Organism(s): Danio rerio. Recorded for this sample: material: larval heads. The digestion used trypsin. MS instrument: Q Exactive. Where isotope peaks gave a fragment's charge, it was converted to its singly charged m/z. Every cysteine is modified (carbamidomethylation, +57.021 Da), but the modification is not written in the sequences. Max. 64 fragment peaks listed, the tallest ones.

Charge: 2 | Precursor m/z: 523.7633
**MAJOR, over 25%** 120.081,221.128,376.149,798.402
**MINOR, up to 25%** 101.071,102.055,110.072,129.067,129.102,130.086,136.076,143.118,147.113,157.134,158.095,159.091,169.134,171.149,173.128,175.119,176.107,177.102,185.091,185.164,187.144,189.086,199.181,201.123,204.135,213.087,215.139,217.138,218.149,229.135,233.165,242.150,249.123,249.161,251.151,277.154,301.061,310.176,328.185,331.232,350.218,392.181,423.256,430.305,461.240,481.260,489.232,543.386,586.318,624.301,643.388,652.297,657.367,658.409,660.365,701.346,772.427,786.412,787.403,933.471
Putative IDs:
* TFPDYLYK (prob. 99%)
Modified residues: none; Chemical formula: C52H71N9O14; Monoisotopic mass: 1045.5120 Da; Error: -0.0 ppm; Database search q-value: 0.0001; Observed mass: 1045.512 Da
Annotated peaks: y1 at 147.11, y2 at 310.18, y3 at 423.26, y4 at 586.32, y5 at 701.35, y6 at 798.40, b2 at 249.12, y1-H2O at 129.10, y1-NH3 at 130.09, a2 at 221.13, internal PD-CO at 185.09, internal PD at 213.09, internal YL-CO at 249.16, internal YL at 277.15, internal PDY at 376.15, internal DYL at 392.18, internal PDYL at 489.23, internal PDYLY at 652.30, immonium F at 120.08, immonium Y at 136.08